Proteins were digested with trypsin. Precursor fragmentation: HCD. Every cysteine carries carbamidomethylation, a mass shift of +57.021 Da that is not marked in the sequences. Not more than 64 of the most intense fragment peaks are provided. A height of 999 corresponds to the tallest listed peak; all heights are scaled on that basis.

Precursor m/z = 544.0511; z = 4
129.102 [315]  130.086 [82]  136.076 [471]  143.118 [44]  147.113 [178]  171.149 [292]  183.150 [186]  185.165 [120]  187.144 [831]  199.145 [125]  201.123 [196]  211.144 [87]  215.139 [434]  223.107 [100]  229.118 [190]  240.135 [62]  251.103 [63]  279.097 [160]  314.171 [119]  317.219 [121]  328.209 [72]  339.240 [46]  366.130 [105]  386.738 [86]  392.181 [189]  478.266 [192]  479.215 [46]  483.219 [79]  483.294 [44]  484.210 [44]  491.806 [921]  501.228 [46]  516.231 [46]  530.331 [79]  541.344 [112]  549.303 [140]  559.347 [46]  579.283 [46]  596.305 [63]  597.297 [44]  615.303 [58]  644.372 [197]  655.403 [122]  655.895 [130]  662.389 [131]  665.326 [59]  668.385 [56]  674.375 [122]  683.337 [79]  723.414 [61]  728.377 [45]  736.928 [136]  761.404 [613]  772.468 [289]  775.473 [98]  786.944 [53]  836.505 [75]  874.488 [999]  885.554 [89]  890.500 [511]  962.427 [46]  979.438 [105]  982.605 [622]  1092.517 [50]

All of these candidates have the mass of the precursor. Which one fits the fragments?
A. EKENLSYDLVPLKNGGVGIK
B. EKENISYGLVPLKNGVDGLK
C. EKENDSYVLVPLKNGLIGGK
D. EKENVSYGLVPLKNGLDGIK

EKENLSYDLVPLKNGGVGIK, choice A.

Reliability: almost certain
Assignments: 129.102 y1-H2O | 130.086 y1-NH3 | 136.076 imm. Y | 147.113 y1 | 240.135 b2-H2O | 317.219 y3 | 328.209 y10(3+) | 339.240 int PLK | 366.130 int SYD | 386.738 y8(2+) | 392.181 int YDL | 479.215 int LSYD | 483.219 b4-H2O | 483.294 y10-NH3(2+) | 491.806 y10(2+) | 501.228 b4 | 530.331 y6 | 541.344 y11(2+) | 644.372 y7 | 683.337 b6-H2O | 736.928 y14(2+) | 772.468 y8 | 885.554 y9 | 979.438 b8 | 982.605 y10 | 1092.517 b9